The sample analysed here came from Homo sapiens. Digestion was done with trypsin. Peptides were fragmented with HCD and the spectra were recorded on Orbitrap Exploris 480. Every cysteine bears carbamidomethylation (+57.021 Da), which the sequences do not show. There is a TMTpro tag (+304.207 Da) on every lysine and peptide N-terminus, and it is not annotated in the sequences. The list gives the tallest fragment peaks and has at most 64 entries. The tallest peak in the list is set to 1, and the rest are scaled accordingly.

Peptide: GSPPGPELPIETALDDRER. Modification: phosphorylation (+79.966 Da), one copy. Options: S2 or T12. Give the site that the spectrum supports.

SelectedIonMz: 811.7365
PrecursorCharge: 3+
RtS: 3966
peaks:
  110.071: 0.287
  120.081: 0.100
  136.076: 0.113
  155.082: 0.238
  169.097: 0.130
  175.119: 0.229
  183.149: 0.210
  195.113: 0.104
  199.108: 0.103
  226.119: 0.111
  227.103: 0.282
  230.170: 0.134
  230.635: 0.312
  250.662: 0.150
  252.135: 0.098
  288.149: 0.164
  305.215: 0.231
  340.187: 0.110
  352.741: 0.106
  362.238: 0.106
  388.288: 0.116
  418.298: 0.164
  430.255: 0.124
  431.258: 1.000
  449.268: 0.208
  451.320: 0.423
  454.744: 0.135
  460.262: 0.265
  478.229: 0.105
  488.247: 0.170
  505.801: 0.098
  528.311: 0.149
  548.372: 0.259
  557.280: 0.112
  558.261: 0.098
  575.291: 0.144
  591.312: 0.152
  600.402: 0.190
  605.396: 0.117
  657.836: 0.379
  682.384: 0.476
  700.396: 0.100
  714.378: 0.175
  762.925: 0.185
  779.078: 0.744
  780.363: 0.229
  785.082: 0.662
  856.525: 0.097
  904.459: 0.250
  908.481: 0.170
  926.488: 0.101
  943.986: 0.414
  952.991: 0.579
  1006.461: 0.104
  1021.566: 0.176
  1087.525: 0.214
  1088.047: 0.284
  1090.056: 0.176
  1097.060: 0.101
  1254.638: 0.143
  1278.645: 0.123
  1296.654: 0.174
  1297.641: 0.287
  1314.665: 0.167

The signal assigned to y11++ at 657.836, y16++ at 904.459 and y17++ at 952.991 is compatible with S2 and not with T12. The modification is located at S2, i.e. GS(ph)PPGPELPIETALDDRER.

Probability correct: 99%
Annotated peaks: 431.26 is b2-H3PO4+, 779.08 is prec-H3PO4+++, 952.99 is y17++, 682.38 is b5-H3PO4+, 943.99 is y17-H2O++, 657.84 is y11++, 230.64 is y3++, 1297.64 is y11-NH3+, 227.10 is int(PE), 460.26 is y3+, 904.46 is y16++, 155.08 is int(PG), 305.22 is tag ion, 780.36 is b5+, 175.12 is y1+, 1021.57 is b8-H3PO4+, 714.38 is y12++, 1296.65 is y11-H2O+, 908.48 is b7-H3PO4+, 488.25 is y8++, 1314.67 is y11+, 288.15 is y4++, 591.31 is int(PPGPEL), 528.31 is b3-H3PO4+, 575.29 is y4+, 557.28 is y4-H2O+, 340.19 is int(PEL), 362.24 is b1+, 478.23 is int(PPGPE), 1006.46 is b7+, 195.11 is int(PP), 199.11 is int(PE-CO), 558.26 is y4-NH3+, 252.14 is int(PPG)